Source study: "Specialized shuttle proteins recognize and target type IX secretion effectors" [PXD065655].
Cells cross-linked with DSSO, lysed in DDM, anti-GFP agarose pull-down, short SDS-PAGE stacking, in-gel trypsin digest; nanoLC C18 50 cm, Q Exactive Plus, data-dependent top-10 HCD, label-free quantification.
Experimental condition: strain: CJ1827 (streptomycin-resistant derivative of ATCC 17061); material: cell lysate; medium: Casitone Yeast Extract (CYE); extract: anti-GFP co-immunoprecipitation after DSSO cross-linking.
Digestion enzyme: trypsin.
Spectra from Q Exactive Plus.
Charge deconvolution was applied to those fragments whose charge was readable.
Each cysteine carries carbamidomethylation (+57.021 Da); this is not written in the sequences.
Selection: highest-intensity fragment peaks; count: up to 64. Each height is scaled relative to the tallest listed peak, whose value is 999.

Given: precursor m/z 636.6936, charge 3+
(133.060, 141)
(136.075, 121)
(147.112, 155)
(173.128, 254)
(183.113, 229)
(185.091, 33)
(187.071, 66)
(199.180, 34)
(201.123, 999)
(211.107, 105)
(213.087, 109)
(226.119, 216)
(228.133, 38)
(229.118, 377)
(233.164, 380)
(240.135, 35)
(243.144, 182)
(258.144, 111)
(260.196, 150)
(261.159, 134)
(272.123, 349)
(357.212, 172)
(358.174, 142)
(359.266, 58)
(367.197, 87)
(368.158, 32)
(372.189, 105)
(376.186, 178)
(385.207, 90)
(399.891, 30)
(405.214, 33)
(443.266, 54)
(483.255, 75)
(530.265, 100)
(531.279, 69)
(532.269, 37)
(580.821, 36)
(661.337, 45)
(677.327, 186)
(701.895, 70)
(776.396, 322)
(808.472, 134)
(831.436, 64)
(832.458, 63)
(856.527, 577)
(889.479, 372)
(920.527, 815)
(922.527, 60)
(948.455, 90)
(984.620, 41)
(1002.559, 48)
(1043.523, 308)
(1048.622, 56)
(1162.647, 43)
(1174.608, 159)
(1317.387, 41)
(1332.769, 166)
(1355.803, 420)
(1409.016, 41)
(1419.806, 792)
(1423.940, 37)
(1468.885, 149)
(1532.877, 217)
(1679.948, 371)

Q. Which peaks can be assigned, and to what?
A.
201.123 a2
920.527 y8
1419.806 y13
856.527 y8-CH4SO
1355.803 y13-CH4SO
233.164 internal FI-CO
229.118 b2
1679.948 y15
1532.877 y14
243.144 internal NK
376.186 b3
1332.769 y12
147.112 y1
260.196 y2
1468.885 y14-CH4SO
358.174 b3-H2O
261.159 internal FI
258.144 internal ISG
372.189 internal SGLN
211.107 b2-H2O
701.895 y13-NH3++
359.266 y3
1048.622 y9
661.337 internal PFGM[Oxidation]LV
1162.647 y10
984.620 y9-CH4SO
228.133 internal LN
240.135 internal ISG-H2O
405.214 internal FISG

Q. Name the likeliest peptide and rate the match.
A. EVFISGLNKPFGM[Oxidation]LVLK
Est. probability: 0.99
Alternatives: none found

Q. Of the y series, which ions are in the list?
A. y1, y2, y3, y8, y9, y10, y12, y13, y14 and y15.

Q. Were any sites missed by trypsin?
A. It has none.

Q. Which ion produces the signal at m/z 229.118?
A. m/z 229.118, ion b2, the first 2 residues (EV), charge 1+.